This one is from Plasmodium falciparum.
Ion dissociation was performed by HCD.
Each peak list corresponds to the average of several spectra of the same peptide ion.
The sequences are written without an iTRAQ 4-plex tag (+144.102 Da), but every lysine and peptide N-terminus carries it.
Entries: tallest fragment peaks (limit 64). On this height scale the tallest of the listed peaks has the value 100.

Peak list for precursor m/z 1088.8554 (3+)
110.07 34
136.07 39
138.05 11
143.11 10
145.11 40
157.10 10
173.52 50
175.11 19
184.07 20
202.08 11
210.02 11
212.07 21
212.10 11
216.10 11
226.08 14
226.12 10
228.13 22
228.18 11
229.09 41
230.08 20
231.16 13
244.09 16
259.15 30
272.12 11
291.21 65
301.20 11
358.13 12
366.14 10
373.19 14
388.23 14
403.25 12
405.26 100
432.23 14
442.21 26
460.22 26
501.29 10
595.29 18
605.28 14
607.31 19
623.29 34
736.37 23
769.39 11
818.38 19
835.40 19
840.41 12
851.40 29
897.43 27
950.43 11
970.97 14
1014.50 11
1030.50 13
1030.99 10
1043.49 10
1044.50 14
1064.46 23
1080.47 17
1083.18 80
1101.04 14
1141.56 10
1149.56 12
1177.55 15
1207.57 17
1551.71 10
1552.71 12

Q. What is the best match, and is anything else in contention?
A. NNSYLDDNVNKNNFFINDNNSDNK, probability 99%

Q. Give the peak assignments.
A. [(405.26, "y2"), (1083.18, "precursor-NH3+++"), (291.21, "y1"), (229.09, "int NN"), (145.11, "intact tag"), (136.07, "Y immonium"), (623.29, "b4"), (259.15, "b1"), (851.40, "b6"), (897.43, "b13++"), (442.21, "b3-H2O"), (460.22, "b3"), (736.37, "b5"), (1064.46, "y8"), (228.13, "int IN"), (184.07, "int NS-H2O"), (230.08, "int DN"), (607.31, "y4"), (835.40, "y6"), (818.38, "y6-NH3"), (595.29, "a4"), (1207.57, "y18++"), (1080.47, "b8"), (1177.55, "y9"), (1044.50, "b15++"), (373.19, "b2"), (432.23, "a3"), (605.28, "b4-H2O"), (1101.04, "b16++"), (388.23, "y2-NH3"), (970.97, "b14++"), (231.16, "a1"), (840.41, "b12++"), (1149.56, "b17-NH3++"), (950.43, "y7"), (202.08, "int NS"), (1043.49, "y15++"), (1141.56, "y17-NH3++"), (501.29, "int NKN")]

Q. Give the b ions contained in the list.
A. b1, b2, b3, b4, b5, b6, b8, b12, b13, b14, b15 and b16.

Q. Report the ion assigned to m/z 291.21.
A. Peak at m/z 291.21, assigned y1: the last residue (K), charge 1+.